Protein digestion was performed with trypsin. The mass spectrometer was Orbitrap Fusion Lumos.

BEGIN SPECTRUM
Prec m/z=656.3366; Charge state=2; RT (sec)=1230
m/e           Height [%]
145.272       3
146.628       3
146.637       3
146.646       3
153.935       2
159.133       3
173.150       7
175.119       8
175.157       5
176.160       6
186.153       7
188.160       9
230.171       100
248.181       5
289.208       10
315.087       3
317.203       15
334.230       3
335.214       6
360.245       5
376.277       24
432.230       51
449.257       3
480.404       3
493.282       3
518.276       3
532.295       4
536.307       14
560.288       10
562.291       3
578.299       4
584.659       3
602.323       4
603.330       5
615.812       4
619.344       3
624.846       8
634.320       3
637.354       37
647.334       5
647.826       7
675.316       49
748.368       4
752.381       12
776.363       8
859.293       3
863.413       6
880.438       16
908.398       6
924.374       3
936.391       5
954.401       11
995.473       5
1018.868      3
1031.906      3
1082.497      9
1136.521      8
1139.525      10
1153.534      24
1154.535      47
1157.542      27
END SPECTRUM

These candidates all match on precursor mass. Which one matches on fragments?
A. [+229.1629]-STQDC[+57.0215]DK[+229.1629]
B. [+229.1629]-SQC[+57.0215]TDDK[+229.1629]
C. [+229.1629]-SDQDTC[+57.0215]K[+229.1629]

C fits best. Counting the matched b and y ions gives 4 for A, 4 for B and 12 for C.

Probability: 99%
Annotated peaks:
230.171: intact tag
289.208: a1
317.203: b1
376.277: y1
432.230: b2
532.295: a3
536.307: y2
560.288: b3
619.344: y3-H2O
637.354: y3
647.334: parent-H2O(2+)
647.826: parent-NH3(2+)
675.316: b4
748.368: a5
752.381: y4
776.363: b5
863.413: y5-NH3
880.438: y5
908.398: a6
936.391: b6
995.473: y6